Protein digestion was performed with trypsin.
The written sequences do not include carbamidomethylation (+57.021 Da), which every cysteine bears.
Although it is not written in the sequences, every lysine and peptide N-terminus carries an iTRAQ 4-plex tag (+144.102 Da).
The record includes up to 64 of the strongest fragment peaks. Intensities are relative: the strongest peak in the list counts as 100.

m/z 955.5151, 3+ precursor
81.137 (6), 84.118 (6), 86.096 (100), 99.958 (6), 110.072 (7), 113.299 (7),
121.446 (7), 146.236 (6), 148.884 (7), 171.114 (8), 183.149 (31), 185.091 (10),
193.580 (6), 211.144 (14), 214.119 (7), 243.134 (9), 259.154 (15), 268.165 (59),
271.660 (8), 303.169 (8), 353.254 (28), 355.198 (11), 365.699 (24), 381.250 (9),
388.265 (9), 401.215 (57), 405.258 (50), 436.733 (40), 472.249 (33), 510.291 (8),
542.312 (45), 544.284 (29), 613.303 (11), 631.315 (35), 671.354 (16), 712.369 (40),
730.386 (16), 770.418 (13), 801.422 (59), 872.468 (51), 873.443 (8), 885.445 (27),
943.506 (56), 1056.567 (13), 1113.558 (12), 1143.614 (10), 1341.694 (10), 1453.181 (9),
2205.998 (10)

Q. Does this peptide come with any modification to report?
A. No.

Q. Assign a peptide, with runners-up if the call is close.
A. NVGESVAAALSPLGIEVDIDVEHGGK 99%

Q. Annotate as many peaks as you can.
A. 86.096 immonium L/I, 110.072 immonium H, 171.114 int VA, 183.149 int PL-CO, 185.091 int SP, 211.144 int PL, 214.119 int AAA, 243.134 int IE, 259.154 b1, 268.165 int PLG, 271.660 y4++, 355.198 int SPLG, 381.250 int PLGI, 405.258 y3, 510.291 int PLGIE, 542.312 y4, 544.284 b4, 613.303 b5-H2O, 631.315 b5, 671.354 y5, 712.369 b6-H2O, 730.386 b6, 770.418 y6, 801.422 b7, 872.468 b8, 885.445 y7, 943.506 b9, 1056.567 b10, 1113.558 y9, 1143.614 b11, 1341.694 y11

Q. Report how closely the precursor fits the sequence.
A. By calculation the m/z is 955.5130, which means an error of +2.2 ppm.